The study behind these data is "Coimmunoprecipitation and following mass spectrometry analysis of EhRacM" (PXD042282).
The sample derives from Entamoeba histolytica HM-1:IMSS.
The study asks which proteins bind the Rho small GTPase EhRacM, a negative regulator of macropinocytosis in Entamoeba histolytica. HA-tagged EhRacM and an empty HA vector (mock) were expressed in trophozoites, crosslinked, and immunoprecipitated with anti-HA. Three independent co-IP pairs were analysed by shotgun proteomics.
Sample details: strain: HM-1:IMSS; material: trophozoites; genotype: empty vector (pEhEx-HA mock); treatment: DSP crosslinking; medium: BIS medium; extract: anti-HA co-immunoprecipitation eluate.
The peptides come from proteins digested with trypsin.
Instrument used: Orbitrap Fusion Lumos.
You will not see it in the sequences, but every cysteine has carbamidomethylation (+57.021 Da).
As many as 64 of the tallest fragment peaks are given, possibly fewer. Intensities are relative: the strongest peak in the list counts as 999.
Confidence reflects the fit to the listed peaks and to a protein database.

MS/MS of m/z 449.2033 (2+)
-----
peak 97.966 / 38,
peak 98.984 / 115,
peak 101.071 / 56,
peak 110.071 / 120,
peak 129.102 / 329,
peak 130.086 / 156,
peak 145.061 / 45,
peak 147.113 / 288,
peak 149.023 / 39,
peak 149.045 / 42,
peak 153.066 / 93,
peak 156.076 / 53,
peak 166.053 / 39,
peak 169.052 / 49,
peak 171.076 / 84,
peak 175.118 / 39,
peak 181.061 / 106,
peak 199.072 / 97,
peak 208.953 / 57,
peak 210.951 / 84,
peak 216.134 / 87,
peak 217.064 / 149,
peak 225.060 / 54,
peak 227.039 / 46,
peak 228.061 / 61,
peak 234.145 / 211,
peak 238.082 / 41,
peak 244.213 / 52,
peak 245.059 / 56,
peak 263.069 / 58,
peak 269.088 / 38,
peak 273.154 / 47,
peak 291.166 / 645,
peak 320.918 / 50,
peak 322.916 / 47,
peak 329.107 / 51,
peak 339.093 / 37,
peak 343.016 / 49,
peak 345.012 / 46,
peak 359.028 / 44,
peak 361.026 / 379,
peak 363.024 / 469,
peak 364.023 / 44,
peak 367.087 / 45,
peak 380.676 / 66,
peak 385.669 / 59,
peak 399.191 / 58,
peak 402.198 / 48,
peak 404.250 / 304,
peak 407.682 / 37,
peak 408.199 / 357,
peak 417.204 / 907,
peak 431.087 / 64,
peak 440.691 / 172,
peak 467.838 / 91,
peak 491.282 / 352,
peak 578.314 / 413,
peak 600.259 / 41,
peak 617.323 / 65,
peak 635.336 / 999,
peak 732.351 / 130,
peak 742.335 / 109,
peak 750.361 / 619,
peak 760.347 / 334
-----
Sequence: M(ox)N(deam)GSSLGSK (confidence 0.99)
Elemental formula: C34H60N10O16S
Monoisotopic mass: 896.3909 Da
Error: +1.2 ppm
Matched intensity: 60%
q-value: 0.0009
Residues whose order the peaks leave open: none
Annotated peaks:
* 635.336 = y7
* 417.204 = precursor-CH4SO(2+)
* 291.166 = y3
* 750.361 = y8
* 578.314 = y6
* 491.282 = y5
* 129.102 = y1-H2O
* 404.250 = y4
* 147.113 = y1
* 234.145 = y2
* 440.691 = precursor-NH3(2+)
* 130.086 = y1-NH3
* 732.351 = y8-H2O
* 199.072 = b2-CH4SO
* 216.134 = y2-H2O
* 617.323 = y7-H2O
* 263.069 = b2
* 245.059 = b2-H2O
* 273.154 = y3-H2O
* 145.061 = int. GS
* 600.259 = b7-CH4SO